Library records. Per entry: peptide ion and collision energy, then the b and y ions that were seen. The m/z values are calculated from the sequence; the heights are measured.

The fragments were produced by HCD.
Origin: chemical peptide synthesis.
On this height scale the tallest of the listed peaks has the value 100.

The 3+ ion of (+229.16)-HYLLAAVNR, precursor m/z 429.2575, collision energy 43
(175.119, 19) [y1] (184.118, 5) [b1++] (265.650, 3) [b2++] (289.162, 5) [y2] (322.192, 1) [b3++] (367.229, 100) [b1] (388.230, 7) [y3] (459.267, 13) [y4] (460.272, 3) [y8++] (530.305, 57) [y5]
(643.389, 18) [y6] (756.473, 1) [y7]

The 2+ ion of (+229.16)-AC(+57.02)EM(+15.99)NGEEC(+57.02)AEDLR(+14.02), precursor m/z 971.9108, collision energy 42
(189.135, 30) [y1] (301.207, 18) [b1] (302.219, 100) [y2] (417.246, 6) [y3] (461.238, 13) [b2] (590.281, 16) [b3] (617.325, 3) [y5] (737.316, 1) [b4] (777.356, 4) [y6] (851.359, 2) [b5]
(906.399, 4) [y7] (1035.441, 1) [y8] (1037.423, 1) [b7] (1092.463, 3) [y9] (1206.505, 3) [y10]

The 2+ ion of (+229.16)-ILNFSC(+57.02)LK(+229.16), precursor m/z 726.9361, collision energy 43
(343.254, 100) [b1] (376.276, 53) [y1] (456.338, 40) [b2] (489.360, 23) [y2] (570.381, 44) [b3] (649.390, 19) [y3] (717.450, 15) [b4] (736.422, 25) [y4] (804.482, 10) [b5] (883.491, 14) [y5]
(964.512, 9) [b6] (997.534, 12) [y6] (1077.596, 3) [b7] (1110.618, 13) [y7]

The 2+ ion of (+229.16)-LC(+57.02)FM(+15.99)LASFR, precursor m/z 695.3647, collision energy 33
(175.119, 100) [y1] (322.187, 17) [y2] (343.254, 95) [b1] (409.219, 16) [y3] (480.257, 15) [y4] (503.285, 44) [b2] (593.341, 20) [y5] (650.353, 51) [b3] (740.376, 5) [y6] (797.389, 31) [b4]
(887.444, 9) [y7] (910.473, 13) [b5] (981.510, 17) [b6] (1047.475, 16) [y8] (1068.542, 13) [b7] (1215.610, 5) [b8]

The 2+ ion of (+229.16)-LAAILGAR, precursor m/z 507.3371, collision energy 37
(175.119, 80) [y1] (246.156, 4) [y2] (303.178, 10) [y3] (343.254, 38) [b1] (414.291, 30) [b2] (416.262, 10) [y4] (485.328, 86) [b3] (529.346, 9) [y5] (598.413, 100) [b4] (600.383, 20) [y6]
(671.420, 63) [y7] (711.497, 32) [b5] (768.518, 40) [b6] (839.555, 15) [b7]